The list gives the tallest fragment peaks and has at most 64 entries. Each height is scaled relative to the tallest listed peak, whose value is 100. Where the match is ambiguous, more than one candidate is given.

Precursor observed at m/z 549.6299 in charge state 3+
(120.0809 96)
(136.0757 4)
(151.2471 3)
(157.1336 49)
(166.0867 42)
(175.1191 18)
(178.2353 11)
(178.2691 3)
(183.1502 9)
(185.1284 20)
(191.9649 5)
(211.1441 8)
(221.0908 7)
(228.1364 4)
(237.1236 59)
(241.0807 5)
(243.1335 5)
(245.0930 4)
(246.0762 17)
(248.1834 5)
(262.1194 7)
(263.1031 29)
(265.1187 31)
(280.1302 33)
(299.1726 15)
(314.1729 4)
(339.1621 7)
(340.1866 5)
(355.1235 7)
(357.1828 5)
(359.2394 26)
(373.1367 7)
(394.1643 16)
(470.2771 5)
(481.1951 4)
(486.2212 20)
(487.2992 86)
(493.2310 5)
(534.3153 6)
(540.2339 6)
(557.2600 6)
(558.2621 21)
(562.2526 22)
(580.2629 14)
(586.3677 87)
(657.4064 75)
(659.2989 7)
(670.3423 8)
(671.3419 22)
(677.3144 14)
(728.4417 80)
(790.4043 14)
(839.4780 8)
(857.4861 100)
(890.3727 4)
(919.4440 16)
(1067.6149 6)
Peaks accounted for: y1 +R 175.1191, y3 +AL 359.2394, y4 +Q 487.2992, y5 +V 586.3677, y6 +A 657.4064, y7 +A 728.4417, y8 +E 857.4861, y10 +PI 1067.6149, y10^2 534.3153, b2 +TY 265.1187, b3 +E 394.1643, b4 +V 493.2310, b5 +S 580.2629, b6 +P 677.3144, b7 +I 790.4043, b8 +E 919.4440, y4-NH3 470.2771, y8-H2O 839.4780, b5-H2O 562.2526, b6-H2O 659.2989, a2 237.1236, int AL-CO 157.1336, int PI-CO 183.1502, int AL 185.1284, int PI 211.1441, int VQ 228.1364, int IE 243.1335, int AVQ 299.1726, int IEA 314.1729, int PIE 340.1866, imm(Y) 136.0757
Best hit: TYEVSPIEAAVQALR
P(correct): 99%
PTMs: none
Elemental formula: C73H119N19O24
Theoretical neutral mass: 1645.8675 Da
Backbone bonds with an ion: 12 of 14
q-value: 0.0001
Source protein: Dedicator of cytokinesis protein 1 isoform X1 (LOC113495489, A0A7E5VP45)
Protein positions: 1565-1579
Taxon: Trichoplusia ni
Precursor neutral mass: 1645.868 Da

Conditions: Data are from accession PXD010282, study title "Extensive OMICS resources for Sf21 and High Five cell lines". Species in the dataset: Spodoptera frugiperda and Trichoplusia ni. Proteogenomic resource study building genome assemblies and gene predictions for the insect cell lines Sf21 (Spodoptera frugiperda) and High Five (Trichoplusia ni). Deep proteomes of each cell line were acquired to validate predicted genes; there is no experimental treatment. Sample details: strain: High Five; material: cells; extract: tryptic peptides, high pH reversed-phase prefractionated; method: MaxQuant Andromeda peak list, HCD FTMS. Peptides were generated by digestion with trypsin. Peaks come from MaxQuant's processed lists, in which most multiply charged fragments are given as 1+.